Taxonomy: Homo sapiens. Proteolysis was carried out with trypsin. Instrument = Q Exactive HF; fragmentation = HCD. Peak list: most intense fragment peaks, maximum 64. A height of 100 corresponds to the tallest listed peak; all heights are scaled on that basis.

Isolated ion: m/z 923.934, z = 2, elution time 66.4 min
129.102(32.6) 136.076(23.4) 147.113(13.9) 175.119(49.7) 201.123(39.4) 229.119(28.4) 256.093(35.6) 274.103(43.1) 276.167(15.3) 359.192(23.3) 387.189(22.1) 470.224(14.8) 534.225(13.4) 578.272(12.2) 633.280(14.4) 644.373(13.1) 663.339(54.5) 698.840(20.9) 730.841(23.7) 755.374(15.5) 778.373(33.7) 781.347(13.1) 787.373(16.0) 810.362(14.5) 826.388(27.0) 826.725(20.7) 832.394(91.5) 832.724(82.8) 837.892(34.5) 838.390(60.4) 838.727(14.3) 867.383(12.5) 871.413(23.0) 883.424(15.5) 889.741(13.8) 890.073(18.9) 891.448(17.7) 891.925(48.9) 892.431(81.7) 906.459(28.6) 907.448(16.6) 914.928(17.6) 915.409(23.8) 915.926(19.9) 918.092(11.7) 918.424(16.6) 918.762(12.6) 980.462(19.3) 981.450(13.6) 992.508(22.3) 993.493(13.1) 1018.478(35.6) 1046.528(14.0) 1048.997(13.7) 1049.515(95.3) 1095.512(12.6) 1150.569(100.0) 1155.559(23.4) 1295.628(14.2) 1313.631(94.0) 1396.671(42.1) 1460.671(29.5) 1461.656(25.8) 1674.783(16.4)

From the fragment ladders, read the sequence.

A neutral mass of 1845.853 Da follows from the precursor at m/z 923.934 with charge 2+.

We read the y series from the C-terminus, starting from water plus a proton (19.018):
y1 147.113: +128.095 = K
y? 663.339: +516.226 = an unassigned stretch
y? 778.373: +115.034 = D
y? 891.448: +113.075 = L/I
y? 992.508: +101.060 = T
y? 1049.515: +57.007 = G
y? 1150.569: +101.054 = T
y? 1313.631: +163.062 = Y
y? 1460.671: +147.040 = M(+15.99)
MH+ - last y ion: 386.19 = an unassigned stretch

Start at 1.007 (a proton) and follow the b series from the N-terminus:
b? 274.103: +273.096 = possibly C(+71.04) + V, or S + W
b? 387.189: +113.086 = L/I
b? 534.225: +147.036 = M(+15.99)

That gives <273.096>LM[Oxidation]YTGTLD<516.226>K; these steps do not settle the rest. Mass does not tell L from I, so L stands for either.

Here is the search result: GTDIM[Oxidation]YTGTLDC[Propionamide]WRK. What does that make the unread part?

- GTD: calculated 273.096, observed 273.096
- C[Propionamide]WR: calculated 516.227, observed 516.226
Peptide mass: 1845.839 Da (calculated).

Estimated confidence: 0.99
Ions assigned: y1-H2O at 129.102, immonium Y at 136.076, y1 at 147.113, b3-H2O at 256.093, b3 at 274.103, a4 at 359.192, b4 at 387.189, b5-CH4SO at 470.224, b5 at 534.225, y4 at 663.339, y11-CH4SO^2+ at 698.840, y11^2+ at 730.841, y5 at 778.373, y12^2+ at 787.373, y6 at 891.448, prec-CH4SO^2+ at 891.925, prec-CH4SO^2+ isotope at 892.431, prec-H2O^2+ at 914.928, prec-NH3^2+ at 915.409, y7 at 992.508, y8 at 1049.515, y9 at 1150.569, y10-H2O at 1295.628, y10 at 1313.631, y11-CH4SO at 1396.671, y11 at 1460.671